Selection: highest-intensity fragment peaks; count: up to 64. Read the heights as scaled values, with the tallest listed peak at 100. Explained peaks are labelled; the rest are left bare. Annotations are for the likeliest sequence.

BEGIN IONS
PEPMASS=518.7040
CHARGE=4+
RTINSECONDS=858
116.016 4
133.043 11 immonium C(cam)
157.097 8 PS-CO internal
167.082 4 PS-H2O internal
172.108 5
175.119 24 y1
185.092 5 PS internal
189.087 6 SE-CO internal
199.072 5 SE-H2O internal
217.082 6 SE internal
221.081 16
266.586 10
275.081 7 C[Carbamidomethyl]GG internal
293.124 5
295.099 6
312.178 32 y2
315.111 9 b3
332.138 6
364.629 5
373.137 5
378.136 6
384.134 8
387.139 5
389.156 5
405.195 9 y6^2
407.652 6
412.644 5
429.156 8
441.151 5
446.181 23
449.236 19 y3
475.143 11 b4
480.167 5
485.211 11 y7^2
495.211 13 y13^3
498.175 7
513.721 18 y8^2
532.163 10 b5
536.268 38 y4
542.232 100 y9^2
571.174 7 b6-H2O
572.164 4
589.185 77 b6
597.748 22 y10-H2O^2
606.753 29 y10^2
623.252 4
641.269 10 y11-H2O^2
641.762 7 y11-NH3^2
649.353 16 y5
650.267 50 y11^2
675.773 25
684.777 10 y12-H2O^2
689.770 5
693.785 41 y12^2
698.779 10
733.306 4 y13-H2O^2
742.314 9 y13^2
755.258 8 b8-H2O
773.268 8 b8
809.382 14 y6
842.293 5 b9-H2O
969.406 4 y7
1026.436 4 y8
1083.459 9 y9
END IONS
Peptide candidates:
- PGC[Carbamidomethyl]C[Carbamidomethyl]GGPSSEGGC[Carbamidomethyl]C[Carbamidomethyl]LSHHR: very strong
PTMs: carbamidomethylation on C3, carbamidomethylation on C4, carbamidomethylation on C13 and carbamidomethylation on C14; Calculated monoisotopic mass: 2070.7877 Da; Neutral mass: 2070.787 Da

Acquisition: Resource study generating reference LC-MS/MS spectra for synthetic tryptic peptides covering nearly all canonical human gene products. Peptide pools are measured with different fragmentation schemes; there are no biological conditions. Recorded for this sample: run type: standard. Precursors were fragmented using HCD. The peptides are synthetic standards.